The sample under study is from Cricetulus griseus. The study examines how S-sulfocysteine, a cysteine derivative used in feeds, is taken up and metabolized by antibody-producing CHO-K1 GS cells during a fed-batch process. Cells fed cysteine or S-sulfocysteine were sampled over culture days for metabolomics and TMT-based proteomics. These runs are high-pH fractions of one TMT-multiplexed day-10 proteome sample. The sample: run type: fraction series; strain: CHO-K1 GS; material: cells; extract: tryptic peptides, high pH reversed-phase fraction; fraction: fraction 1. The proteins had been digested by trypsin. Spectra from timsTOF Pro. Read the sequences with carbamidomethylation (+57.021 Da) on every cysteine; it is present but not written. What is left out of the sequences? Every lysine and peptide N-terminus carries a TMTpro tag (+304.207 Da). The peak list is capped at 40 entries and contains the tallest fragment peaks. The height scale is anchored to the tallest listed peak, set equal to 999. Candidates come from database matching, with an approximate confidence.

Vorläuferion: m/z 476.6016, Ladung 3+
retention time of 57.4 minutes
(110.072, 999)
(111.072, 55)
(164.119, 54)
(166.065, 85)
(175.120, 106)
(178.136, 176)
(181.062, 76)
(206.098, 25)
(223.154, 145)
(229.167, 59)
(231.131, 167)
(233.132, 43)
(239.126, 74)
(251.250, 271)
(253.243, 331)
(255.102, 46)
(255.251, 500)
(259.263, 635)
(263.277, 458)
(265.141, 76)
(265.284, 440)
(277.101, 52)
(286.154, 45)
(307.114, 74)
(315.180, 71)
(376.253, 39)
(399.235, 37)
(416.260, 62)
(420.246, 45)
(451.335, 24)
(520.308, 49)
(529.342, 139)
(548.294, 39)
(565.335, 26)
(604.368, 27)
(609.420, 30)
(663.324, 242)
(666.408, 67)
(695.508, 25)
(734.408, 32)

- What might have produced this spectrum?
  DQDVHIIQR
Probability correct: 99%
Other contenders: none in contention

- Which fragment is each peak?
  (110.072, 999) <H immonium>
(111.072, 55) <?>
(164.119, 54) <?>
(166.065, 85) <?>
(175.120, 106) <y1>
(178.136, 176) <?>
(181.062, 76) <?>
(206.098, 25) <?>
(223.154, 145) <?>
(229.167, 59) <?>
(231.131, 167) <?>
(233.132, 43) <?>
(239.126, 74) <?>
(251.250, 271) <?>
(253.243, 331) <?>
(255.102, 46) <?>
(255.251, 500) <?>
(259.263, 635) <?>
(263.277, 458) <?>
(265.141, 76) <?>
(265.284, 440) <?>
(277.101, 52) <?>
(286.154, 45) <y2-NH3>
(307.114, 74) <?>
(315.180, 71) <?>
(376.253, 39) <?>
(399.235, 37) <y3-NH3>
(416.260, 62) <y3>
(420.246, 45) <b1>
(451.335, 24) <?>
(520.308, 49) <a2>
(529.342, 139) <y4>
(548.294, 39) <b2>
(565.335, 26) <?>
(604.368, 27) <?>
(609.420, 30) <?>
(663.324, 242) <b3>
(666.408, 67) <y5>
(695.508, 25) <?>
(734.408, 32) <?>